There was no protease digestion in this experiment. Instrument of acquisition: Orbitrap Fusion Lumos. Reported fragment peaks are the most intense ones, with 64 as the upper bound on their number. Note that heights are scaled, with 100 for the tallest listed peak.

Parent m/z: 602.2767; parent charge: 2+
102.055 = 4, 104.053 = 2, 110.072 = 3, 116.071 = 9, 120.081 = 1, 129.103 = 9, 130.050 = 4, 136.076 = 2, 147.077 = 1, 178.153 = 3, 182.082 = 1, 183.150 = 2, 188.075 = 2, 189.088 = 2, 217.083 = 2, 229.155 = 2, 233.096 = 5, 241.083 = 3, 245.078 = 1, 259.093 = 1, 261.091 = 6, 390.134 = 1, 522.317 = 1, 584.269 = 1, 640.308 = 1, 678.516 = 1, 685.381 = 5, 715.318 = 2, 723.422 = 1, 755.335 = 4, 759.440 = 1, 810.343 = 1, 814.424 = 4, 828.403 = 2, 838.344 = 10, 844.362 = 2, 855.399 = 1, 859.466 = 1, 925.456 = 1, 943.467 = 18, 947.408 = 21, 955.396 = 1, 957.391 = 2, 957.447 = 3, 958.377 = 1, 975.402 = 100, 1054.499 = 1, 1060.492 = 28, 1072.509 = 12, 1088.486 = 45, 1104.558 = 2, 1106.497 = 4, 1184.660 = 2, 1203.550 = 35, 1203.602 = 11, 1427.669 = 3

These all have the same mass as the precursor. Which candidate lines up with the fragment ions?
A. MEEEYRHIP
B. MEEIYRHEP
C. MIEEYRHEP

Answer: A
Counting the matched b and y ions gives 12 for A, 7 for B and 3 for C.

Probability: 0.99
Fragment annotation:
mz,ion
975.402,b7+
1088.486,b8+
1203.550,precursor+
1060.492,a8+
947.408,a7+
943.467,y7+
1072.509,y8+
838.344,b6+
116.071,y1+
261.091,b2+
685.381,y5+
233.096,a2+
814.424,y6+
102.055,immonium E
241.083,int EE-H2O
110.072,immonium H
957.391,b7-H2O+
104.053,immonium M
229.155,y2+
136.076,immonium Y
810.343,a6+
390.134,b3+
522.317,y4+
1054.499,y8-H2O+
925.456,y7-H2O+
259.093,int EE
958.377,b7-NH3+